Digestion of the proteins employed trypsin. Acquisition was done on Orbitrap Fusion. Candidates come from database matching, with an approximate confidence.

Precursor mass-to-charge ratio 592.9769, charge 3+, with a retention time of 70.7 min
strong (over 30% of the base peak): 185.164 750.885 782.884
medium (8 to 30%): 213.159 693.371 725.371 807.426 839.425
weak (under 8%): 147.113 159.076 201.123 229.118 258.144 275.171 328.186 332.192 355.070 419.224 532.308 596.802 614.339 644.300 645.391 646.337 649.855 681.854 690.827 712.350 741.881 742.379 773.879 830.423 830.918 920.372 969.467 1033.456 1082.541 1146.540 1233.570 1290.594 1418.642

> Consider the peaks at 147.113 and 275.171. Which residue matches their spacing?
The residue mass of glutamine (Q) is 128.059, which matches the gap of 128.058.

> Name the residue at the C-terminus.
K, that is, lysine.

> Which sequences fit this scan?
{"VLDSAVRDM(ox)EIISGQK": "99%"}

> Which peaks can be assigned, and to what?
y1 at 147.113, SA internal at 159.076, a2 at 185.164, IS internal at 201.123, b2 at 213.159, LD internal at 229.118, y2-NH3 at 258.144, y2 at 275.171, b3 at 328.186, y3 at 332.192, y4 at 419.224, y5 at 532.308, y10 2+ at 596.802, y11-CH4SO 2+ at 614.339, y6 at 645.391, y11 2+ at 646.337, y12-CH4SO 2+ at 649.855, y12 2+ at 681.854, y13-CH4SO 2+ at 693.371, y13 2+ at 725.371, y14-CH4SO 2+ at 750.885, y14-H2O 2+ at 773.879, y14 2+ at 782.884, y15-CH4SO 2+ at 807.426, y15-H2O 2+ at 830.423, y15-NH3 2+ at 830.918, y15 2+ at 839.425

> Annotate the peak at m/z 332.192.
m/z 332.192 is due to y3, that is, the last 3 residues (GQK), charge 1+.

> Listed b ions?
b2 and b3.